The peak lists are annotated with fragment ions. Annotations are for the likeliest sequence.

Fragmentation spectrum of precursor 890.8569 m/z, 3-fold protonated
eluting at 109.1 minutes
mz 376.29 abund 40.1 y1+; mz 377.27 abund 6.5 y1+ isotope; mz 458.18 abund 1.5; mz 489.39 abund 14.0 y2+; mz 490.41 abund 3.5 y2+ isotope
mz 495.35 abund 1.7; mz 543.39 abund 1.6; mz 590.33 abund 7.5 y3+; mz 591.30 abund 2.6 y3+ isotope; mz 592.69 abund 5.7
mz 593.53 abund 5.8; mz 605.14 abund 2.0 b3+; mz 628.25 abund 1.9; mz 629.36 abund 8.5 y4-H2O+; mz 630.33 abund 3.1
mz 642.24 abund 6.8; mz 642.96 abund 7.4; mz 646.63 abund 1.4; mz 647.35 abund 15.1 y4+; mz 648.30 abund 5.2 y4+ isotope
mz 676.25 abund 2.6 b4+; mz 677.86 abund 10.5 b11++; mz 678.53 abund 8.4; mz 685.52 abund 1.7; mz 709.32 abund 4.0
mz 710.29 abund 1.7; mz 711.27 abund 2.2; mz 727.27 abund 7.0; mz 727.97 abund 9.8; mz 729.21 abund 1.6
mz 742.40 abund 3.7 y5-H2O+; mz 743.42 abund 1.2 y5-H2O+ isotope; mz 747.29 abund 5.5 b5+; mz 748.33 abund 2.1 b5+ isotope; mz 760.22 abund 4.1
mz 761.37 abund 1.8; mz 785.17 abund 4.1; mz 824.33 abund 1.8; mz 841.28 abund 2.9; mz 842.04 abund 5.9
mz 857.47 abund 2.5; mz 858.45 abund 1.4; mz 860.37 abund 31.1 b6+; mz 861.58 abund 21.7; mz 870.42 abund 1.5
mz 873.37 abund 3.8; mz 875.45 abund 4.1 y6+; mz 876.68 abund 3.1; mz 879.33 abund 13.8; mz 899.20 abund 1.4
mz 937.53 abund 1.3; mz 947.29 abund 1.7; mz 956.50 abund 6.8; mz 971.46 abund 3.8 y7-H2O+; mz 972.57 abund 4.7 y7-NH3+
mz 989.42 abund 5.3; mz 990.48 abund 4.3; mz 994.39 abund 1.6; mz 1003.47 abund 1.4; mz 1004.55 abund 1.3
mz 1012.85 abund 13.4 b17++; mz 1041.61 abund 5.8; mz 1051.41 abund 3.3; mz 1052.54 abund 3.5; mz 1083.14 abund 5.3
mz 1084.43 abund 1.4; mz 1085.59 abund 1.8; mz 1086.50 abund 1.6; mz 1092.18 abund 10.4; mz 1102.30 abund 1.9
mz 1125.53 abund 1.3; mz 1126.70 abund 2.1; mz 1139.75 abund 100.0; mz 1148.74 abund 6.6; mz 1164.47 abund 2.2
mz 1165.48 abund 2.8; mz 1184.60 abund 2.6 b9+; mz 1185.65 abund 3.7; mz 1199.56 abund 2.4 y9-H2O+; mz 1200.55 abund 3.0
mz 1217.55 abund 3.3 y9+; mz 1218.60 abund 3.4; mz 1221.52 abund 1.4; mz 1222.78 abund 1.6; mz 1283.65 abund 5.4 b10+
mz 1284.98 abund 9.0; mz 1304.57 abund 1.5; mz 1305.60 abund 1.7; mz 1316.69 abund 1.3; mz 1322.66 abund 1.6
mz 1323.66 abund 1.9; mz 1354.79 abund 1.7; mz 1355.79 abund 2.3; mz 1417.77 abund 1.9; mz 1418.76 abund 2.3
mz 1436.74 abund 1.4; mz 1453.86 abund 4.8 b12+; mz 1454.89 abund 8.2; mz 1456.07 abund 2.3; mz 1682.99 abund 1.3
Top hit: [TMT6plex]-DLFAALPQVVAVDINDLGTIK[TMT6plex] (confidence 99%)
Modified residues: a TMT 6/10/11-plex tag on the N-terminus and a TMT 6/10/11-plex tag on K21 | Elemental formula: C117[13C]8H206N26[15N]2O35 | Theoretical neutral mass: 2669.5409 Da | Cleavages seen: 13 of 20 | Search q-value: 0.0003 | Organism: Homo sapiens | Observed mass: 2669.549 Da

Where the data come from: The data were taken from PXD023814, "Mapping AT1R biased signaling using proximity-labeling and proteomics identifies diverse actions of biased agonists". Sample source (organism): Homo sapiens. The sample: material: cells (streptavidin-enriched proximity-labeled proteins); genotype: doxycycline-inducible AT1R-APEX overexpression; extract: biotin-streptavidin enrichment; method: TMT multiplexed labeling, Orbitrap. Proteins were subjected to digestion with trypsin. Dissociation method: CID. Fragment masses are of low resolution, good to about 0.5 m/z.